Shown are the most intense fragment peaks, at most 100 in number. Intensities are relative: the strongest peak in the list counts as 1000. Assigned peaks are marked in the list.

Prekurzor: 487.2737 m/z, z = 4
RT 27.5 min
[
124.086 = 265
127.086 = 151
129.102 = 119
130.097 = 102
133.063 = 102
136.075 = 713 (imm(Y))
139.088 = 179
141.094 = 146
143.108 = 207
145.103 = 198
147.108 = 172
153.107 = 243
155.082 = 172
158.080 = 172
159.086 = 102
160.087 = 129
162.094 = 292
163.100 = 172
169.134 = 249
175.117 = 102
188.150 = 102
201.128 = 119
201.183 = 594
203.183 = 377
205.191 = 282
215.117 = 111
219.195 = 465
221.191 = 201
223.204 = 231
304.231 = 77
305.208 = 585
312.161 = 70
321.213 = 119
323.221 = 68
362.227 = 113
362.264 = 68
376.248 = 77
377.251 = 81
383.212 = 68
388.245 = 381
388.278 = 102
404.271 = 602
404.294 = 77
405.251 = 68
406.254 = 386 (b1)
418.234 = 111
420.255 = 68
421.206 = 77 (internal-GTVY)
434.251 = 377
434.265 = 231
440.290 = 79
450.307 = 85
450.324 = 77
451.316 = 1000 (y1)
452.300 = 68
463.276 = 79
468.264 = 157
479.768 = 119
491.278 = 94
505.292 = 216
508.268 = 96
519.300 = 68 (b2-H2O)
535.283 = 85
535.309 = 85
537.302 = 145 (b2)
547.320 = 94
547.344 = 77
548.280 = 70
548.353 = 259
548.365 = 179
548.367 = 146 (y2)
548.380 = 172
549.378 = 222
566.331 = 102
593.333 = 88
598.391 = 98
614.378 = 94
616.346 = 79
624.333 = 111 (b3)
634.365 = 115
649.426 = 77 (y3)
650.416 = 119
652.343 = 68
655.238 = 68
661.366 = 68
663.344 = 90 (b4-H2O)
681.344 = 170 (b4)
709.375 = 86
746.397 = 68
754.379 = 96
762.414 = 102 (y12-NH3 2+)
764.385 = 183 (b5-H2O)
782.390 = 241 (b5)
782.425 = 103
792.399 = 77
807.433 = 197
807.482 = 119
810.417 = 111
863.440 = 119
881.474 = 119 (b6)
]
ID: (+304.21)-TMSGTVYGPVTPK(+304.21), probability 0.99
Precursor mass error: -7.5 ppm
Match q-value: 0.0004
Source protein: SRCR domain-containing protein (PRSS12, A0ABI7X0T3)
Taxon: Felis catus
Order not fixed by the main ion series: Y7-V10

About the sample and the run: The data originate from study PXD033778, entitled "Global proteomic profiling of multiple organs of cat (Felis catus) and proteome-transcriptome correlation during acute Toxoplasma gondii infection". The sample is from Felis catus. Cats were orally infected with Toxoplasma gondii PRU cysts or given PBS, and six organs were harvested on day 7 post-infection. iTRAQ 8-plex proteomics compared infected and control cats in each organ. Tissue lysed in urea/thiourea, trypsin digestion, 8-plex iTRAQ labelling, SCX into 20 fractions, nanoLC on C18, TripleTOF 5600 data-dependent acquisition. The sample: time: 7 days post-infection. The digestion used trypsin. Measured on TripleTOF 5600.